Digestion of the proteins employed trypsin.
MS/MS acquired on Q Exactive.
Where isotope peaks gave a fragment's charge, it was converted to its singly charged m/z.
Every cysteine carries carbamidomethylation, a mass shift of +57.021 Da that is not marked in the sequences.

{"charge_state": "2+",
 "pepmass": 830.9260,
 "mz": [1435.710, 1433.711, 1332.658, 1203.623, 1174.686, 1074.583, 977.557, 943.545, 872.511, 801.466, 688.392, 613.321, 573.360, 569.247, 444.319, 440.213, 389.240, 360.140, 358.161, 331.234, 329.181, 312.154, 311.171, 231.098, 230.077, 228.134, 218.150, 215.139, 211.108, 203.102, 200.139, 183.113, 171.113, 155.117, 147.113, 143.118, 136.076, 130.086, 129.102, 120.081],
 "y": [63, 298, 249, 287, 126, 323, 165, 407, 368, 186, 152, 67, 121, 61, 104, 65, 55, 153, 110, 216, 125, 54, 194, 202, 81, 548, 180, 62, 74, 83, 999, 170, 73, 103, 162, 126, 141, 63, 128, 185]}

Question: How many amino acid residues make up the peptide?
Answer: Length: 15 residues.

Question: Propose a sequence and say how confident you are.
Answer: NLTEEMAALDEIIAK (prob. 99%)

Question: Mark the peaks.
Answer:
129.102: y1-H2O
130.086: y1-NH3
147.113: y1
200.139: a2
203.102: int(TE-CO)
211.108: b2-NH3
215.139: int(LT)
218.150: y2
228.134: b2
231.098: int(TE)
311.171: b3-H2O
312.154: b3-NH3
329.181: b3
331.234: y3
358.161: int(LDE)
360.140: int(TEE)
440.213: b4-H2O
444.319: y4
569.247: b5-H2O
573.360: y5
688.392: y6
801.466: y7
872.511: y8
943.545: y9
1074.583: y10
1203.623: y11
1332.658: y12
1433.711: y13

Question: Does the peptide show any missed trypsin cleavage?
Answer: None present.

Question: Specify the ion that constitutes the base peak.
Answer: m/z 200.139 is labelled a2, which refers to the first 2 residues (NL), charge 1+, minus CO.